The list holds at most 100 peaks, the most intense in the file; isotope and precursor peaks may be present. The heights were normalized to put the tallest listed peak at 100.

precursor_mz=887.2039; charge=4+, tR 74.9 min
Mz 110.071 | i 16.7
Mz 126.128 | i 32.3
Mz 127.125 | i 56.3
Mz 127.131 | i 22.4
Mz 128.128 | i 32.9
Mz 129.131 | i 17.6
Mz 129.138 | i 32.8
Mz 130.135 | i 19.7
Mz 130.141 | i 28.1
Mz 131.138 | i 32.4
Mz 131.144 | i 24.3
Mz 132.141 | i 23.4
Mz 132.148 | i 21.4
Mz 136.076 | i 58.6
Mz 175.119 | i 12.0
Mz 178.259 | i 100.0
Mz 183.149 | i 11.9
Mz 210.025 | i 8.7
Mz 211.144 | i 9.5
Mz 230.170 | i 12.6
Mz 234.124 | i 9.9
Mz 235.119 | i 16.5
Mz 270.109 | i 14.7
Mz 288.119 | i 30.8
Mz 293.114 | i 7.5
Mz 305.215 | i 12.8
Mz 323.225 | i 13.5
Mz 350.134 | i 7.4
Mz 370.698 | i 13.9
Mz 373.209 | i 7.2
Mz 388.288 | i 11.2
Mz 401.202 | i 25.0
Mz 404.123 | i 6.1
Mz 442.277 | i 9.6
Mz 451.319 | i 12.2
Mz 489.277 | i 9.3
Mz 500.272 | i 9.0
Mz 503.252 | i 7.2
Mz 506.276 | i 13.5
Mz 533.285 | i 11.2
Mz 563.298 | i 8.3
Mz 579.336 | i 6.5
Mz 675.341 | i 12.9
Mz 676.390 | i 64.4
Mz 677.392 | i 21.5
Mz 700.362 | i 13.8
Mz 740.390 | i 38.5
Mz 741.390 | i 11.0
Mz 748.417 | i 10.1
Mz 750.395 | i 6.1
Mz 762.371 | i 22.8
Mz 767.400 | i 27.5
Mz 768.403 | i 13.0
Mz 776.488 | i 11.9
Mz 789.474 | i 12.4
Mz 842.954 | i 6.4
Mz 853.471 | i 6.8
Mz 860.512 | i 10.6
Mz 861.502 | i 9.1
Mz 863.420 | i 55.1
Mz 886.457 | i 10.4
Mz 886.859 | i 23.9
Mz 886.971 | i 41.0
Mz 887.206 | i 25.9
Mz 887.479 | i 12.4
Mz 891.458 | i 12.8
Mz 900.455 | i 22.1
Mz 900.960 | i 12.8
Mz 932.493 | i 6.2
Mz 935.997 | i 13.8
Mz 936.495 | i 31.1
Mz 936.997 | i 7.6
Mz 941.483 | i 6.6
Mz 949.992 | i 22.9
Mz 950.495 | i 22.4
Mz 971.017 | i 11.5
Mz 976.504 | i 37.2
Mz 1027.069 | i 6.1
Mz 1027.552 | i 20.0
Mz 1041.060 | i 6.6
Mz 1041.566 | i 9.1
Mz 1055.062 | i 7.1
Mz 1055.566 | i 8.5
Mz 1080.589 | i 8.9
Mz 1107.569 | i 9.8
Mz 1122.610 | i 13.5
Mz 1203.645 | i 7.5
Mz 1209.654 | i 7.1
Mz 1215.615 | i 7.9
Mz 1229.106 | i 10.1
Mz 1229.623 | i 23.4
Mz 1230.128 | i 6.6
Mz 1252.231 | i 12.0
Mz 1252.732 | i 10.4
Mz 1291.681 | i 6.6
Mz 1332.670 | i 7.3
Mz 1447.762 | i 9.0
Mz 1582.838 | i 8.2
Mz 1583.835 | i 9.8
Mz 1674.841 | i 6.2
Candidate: NFGEEK(tmtpro)IPQSHIQQIC(cam)ENILTSGENLSR, 99%
Modified residues: a TMTpro tag on K6 and carbamidomethylation on C16 | Calculated monoisotopic mass: 3544.7905 Da | Error: -1.1 ppm | From protein: Glutathione S-transferase LANCL1 (Lancl1, O89112) | Residues: 168-195 | Observed mass: 3544.786 Da | Order taken from the database: N1-I7, P8-I12, G23-E24, N25-S27
Annotation: 175.12 y1; 489.28 y4; 675.34 y6; 762.37 y7; 863.42 y8; 976.50 y9; 1203.65 y11; 1332.67 y12; 1122.61 b7; 842.95 b12^2; 971.02 b14^2; 1027.55 b15^2; 1107.57 b16^2; 1229.11 b18^2; 234.12 a2; 887.21 prec^4; 404.12 C(cam)EN internal; 748.42 GEEK(tmtpro) internal; 110.07 imm. H; 305.22 cleaved tag; 126.13 reporter; 127.13 reporter; 127.13 reporter; 128.13 reporter; 129.13 reporter; 129.14 reporter; 130.14 reporter; 130.14 reporter; 131.14 reporter; 131.14 reporter; 132.14 reporter; 132.15 reporter

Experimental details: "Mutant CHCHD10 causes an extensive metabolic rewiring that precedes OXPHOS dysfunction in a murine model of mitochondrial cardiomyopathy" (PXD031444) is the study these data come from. Species: Mus musculus. Sample conditions: material: heart. Proteolytic enzyme: trypsin. How were the spectra acquired? On Orbitrap Fusion Lumos, using HCD.